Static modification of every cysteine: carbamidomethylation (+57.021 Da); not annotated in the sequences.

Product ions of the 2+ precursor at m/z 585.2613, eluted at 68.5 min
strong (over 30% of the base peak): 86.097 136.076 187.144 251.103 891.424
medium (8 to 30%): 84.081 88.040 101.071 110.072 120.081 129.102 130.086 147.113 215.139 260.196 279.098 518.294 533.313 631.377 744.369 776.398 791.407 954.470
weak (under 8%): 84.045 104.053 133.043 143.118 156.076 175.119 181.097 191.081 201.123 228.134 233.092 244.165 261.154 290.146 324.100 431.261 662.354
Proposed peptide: DYDNECLLK
Confidence: very high
Runners-up: none
Modifications: only the fixed ones
Monoisotopic mass: 1168.5070 Da
Error: +0.9 ppm
Matched intensity: 57%
Residues whose order the peaks leave open: D1-Y2, C6-L7
Peak assignments:
m/z 84.045: imm(E-H2O)
m/z 84.081: imm(K-NH3)
m/z 86.097: imm(L/I)
m/z 88.040: a_1+
m/z 129.102: y_1-H2O+
m/z 130.086: y_1-NH3+
m/z 133.043: imm(C(cam))
m/z 136.076: imm(Y)
m/z 147.113: y_1+
m/z 251.103: a_2+
m/z 260.196: y_2+
m/z 279.098: b_2+
m/z 533.313: y_4+
m/z 662.354: y_5+
m/z 776.398: y_6+
m/z 891.424: y_7+

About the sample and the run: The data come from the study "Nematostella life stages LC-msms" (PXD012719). The sample analysed here came from Nematostella vectensis. Proteolysis: trypsin. MS instrument: Q Exactive | fragmentation: HCD.